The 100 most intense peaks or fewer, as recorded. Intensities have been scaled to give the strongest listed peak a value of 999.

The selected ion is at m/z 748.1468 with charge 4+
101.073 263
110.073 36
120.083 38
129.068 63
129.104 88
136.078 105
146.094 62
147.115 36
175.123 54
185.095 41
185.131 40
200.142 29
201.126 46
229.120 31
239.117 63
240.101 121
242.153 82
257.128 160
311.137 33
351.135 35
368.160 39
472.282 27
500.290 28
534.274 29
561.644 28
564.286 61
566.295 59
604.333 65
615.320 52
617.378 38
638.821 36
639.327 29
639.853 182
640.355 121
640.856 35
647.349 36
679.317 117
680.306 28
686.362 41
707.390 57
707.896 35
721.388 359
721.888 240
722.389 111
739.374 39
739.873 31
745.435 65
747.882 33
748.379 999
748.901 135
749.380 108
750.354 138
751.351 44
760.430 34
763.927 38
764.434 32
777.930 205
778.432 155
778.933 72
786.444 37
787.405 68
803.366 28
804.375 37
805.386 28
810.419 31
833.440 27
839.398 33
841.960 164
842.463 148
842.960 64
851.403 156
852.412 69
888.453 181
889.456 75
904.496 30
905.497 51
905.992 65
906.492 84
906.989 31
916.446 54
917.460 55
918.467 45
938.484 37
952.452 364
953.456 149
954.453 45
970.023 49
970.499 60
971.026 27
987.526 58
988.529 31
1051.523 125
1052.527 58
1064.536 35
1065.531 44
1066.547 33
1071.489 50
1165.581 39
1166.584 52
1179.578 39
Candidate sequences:
* IDKFLQPHEVAYLQQQVTTADEM[Oxidation]LR [0.99]
Modifications: oxidation on M23
Precursor mass error: +18.9 ppm
Share of listed intensity explained: 61%
Backbone bonds with an ion: 16 of 24
Explained peaks: y1+ (175.123), y4+ (564.286), y5+ (679.317), y6+ (750.354), y7+ (851.403), y8+ (952.452), y9+ (1051.523), y10+ (1179.578), b2+ (229.120), b5+ (617.378), b6+ (745.435), b10++ (604.333), b11++ (639.853), b12++ (721.388), b13++ (777.930), b14++ (841.960), b14+++ (561.644), b15++ (905.992), b16++ (970.023), y4-CH4SO+ (500.290), y5-CH4SO+ (615.320), y7-CH4SO+ (787.405), y8-CH4SO+ (888.453), y9-CH4SO+ (987.526), y18-H2O++ (1065.531), b14-NH3++ (833.440), a2+ (201.126), int LQ (242.153), int QQ (257.128), int PHEVA (534.274), immonium Q (101.073), immonium H (110.073), immonium F (120.083), immonium Y (136.078), b11++ 13C (640.355), b11++ 13C2 (640.856), b12++ 13C (721.888), b12++ 13C2 (722.389), y6+ 13C (751.351), b13++ 13C (778.432), b13++ 13C2 (778.933), b14++ 13C (842.463), b14++ 13C2 (842.960), y7+ 13C (852.412), y8-CH4SO+ 13C (889.456), b15++ 13C (906.492), b15++ 13C2 (906.989), y8+ 13C (953.456), y8+ 13C2 (954.453), y9-CH4SO+ 13C (988.529), y9+ 13C (1052.527)

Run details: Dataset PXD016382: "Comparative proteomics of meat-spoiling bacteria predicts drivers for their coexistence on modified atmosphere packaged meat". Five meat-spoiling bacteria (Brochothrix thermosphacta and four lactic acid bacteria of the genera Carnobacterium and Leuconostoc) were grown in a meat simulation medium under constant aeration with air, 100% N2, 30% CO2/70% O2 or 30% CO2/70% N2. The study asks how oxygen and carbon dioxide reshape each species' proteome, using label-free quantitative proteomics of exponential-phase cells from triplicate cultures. Proteins were proteolysed with trypsin. Which instrument and fragmentation? Q Exactive HF-X and HCD.